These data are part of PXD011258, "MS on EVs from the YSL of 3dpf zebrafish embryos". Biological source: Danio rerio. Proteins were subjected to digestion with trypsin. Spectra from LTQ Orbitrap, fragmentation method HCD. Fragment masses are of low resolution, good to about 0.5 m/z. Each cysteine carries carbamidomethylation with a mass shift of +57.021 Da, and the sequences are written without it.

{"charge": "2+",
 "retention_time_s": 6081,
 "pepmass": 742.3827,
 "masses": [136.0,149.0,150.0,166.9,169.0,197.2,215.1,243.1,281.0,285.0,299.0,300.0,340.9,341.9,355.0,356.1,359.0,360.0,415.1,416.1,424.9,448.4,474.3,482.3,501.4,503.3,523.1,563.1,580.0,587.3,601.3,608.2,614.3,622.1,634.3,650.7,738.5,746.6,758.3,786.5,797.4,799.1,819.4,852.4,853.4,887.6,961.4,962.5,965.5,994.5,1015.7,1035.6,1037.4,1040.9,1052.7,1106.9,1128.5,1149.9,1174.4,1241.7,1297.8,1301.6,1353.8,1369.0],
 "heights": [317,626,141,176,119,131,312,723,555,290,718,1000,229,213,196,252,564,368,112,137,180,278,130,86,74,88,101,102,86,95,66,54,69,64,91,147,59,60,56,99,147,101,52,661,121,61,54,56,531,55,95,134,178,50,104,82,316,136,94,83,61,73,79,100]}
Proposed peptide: ELLYIFAADLCR
Probability: 0.99
Intensity explained: 32%; Bonds covered: 7 of 11; Observed mass: 1482.751 Da; Order not fixed by the main ion series: E1-L2, F6-A7, L10-R12
Explained peaks:
- immonium Y, 136.0
- a2, 215.1
- b2, 243.1
- b3, 356.1
- y3, 448.4
- y8-H2O^2, 474.3
- b4-H2O, 501.4
- y4, 563.1
- b5-H2O, 614.3
- y5, 634.3
- y7, 852.4
- y7 M+1, 853.4
- y8, 965.5
- y9, 1128.5
- y10, 1241.7